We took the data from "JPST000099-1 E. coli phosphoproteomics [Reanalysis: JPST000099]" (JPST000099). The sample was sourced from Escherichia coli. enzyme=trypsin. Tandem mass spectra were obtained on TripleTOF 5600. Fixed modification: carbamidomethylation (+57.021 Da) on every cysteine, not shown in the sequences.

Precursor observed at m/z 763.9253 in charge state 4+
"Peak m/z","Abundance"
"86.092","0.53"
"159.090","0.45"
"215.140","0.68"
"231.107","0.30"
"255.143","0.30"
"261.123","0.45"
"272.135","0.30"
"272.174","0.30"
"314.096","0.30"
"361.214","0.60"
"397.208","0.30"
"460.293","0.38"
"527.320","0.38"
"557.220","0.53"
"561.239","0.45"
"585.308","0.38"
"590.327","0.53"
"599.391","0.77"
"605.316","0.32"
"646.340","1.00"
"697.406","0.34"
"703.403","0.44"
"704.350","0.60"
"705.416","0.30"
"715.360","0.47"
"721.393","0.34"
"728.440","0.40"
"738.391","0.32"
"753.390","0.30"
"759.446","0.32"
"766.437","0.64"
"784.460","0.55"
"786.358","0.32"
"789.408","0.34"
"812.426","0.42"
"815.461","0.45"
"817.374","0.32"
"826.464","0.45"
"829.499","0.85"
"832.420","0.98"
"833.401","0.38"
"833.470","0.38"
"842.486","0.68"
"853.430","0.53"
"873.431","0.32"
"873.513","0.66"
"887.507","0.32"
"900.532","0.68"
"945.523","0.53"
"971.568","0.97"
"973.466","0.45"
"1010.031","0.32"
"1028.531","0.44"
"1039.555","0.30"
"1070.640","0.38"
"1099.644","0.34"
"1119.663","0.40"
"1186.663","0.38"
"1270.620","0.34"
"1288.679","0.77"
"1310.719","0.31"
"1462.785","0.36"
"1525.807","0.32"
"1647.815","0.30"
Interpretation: ELPLTESLALTIDRVIPYWNETILPR
Posterior probability: 0.60
Marked peaks: 159.090 imm(W), 215.140 a2+, 255.143 y2-NH3+, 272.174 y2+, 599.391 y5+, 728.440 y6+, 826.464 b15++, 842.486 y7+, 1288.679 y10+